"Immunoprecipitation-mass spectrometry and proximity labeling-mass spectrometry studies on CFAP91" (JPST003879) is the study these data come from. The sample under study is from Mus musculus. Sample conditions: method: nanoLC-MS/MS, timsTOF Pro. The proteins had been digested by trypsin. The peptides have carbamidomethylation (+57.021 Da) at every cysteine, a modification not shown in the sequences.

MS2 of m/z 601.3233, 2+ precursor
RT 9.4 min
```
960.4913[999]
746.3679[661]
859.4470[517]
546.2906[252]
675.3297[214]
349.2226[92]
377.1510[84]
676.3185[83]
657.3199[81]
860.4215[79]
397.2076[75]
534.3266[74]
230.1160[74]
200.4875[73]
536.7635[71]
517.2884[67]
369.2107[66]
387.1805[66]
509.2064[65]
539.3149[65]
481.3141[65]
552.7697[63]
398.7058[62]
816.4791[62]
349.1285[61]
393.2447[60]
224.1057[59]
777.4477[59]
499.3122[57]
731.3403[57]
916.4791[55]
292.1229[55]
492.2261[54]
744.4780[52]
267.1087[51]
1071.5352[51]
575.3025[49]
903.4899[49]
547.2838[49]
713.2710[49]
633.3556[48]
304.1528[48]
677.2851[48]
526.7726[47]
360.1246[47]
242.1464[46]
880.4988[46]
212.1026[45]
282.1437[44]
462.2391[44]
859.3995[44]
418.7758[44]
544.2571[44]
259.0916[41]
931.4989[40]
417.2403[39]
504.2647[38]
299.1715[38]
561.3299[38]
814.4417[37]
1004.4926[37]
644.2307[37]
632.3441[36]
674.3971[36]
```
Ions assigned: 960.4913 [y8], 746.3679 [y6], 859.4470 [y7], 546.2906 [y4], 675.3297 [y5], 657.3199 [y5-H2O], 1071.5352 [y9-NH3], 242.1464 [b2], 259.0916 [internal-EE], 417.2403 [y3]
Matches:
1. LQTIAEEIER - confident
Formula: C51H88N14O19
Theoretical neutral mass: 1200.6350 Da
Precursor error: -2.5 ppm
Matched intensity: 49%
Bond coverage: 6 of 9
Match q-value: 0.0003
Species: Mus musculus
Neutral mass: 1200.632 Da
Residues whose order the peaks leave open: L1-Q2, I8-R10